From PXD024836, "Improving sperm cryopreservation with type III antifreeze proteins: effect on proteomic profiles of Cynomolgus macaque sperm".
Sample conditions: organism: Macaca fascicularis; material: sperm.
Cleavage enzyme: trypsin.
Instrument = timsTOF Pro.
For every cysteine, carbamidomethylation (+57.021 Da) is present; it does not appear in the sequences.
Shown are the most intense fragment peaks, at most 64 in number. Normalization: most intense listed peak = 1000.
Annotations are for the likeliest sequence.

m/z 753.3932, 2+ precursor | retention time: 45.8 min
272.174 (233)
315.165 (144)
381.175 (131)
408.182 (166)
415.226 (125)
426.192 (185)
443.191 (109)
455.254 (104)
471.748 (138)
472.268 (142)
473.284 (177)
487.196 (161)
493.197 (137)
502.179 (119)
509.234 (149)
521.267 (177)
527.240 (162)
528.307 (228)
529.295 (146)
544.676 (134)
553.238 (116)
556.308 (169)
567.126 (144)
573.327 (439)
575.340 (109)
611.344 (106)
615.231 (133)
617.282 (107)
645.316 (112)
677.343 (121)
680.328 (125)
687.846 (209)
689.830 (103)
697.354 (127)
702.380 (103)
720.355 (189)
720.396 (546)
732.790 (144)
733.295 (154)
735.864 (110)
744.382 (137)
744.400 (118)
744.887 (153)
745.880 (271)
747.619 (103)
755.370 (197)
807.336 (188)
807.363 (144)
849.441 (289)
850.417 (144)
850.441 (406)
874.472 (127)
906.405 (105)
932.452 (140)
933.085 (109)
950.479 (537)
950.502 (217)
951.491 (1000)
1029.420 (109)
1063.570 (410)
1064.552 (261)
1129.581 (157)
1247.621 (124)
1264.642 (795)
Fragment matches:
m/z 272.174: y2 +PR
m/z 573.327: y5 +TSL
m/z 720.396: y6 +F
m/z 849.441: y7 +E
m/z 950.502: y8 +T
m/z 1063.570: y9 +L
m/z 1264.642: y11 +SN
m/z 556.308: b5
m/z 455.254: y4-NH3
m/z 702.380: y6-H2O
m/z 1247.621: y11-NH3
m/z 687.846: y12-H2O++
m/z 426.192: b4-NH3
m/z 528.307: a5
m/z 744.400: p-H2O++
m/z 744.887: p-NH3++
m/z 315.165: int SNL
Possible identities:
1. LQSNLTEFTSLPR (prob. 0.99)
Backbone bonds with an ion: 7 of 12
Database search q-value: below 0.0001
Order not shown by the fragments: L1-Q2, S3-N4, T9-L11, P12-R13